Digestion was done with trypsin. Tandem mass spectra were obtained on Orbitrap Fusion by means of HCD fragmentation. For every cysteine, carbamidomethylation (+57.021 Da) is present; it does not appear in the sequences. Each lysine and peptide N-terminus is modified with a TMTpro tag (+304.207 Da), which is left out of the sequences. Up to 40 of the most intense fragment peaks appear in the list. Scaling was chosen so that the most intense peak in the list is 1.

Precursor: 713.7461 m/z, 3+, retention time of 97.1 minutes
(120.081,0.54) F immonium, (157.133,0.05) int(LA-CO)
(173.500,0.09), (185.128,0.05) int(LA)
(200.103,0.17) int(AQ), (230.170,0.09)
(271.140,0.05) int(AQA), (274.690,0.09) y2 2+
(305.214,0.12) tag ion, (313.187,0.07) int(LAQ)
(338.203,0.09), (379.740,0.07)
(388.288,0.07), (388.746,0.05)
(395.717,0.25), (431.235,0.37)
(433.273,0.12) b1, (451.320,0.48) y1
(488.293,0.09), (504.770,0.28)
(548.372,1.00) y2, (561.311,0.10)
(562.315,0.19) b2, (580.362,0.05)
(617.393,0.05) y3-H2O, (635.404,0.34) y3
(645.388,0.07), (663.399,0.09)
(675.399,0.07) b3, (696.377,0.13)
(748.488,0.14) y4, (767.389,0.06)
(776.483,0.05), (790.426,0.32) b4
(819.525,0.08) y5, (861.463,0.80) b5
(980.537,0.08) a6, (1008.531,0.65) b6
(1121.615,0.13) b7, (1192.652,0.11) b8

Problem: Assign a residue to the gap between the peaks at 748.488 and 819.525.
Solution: Difference 71.037, in line with alanine (A) (residue mass 71.037).

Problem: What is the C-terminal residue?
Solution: Lysine, K.

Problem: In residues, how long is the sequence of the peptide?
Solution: Residues: 14.

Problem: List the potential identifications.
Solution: {"QELDAFLAQALSPK": "high, 99%"}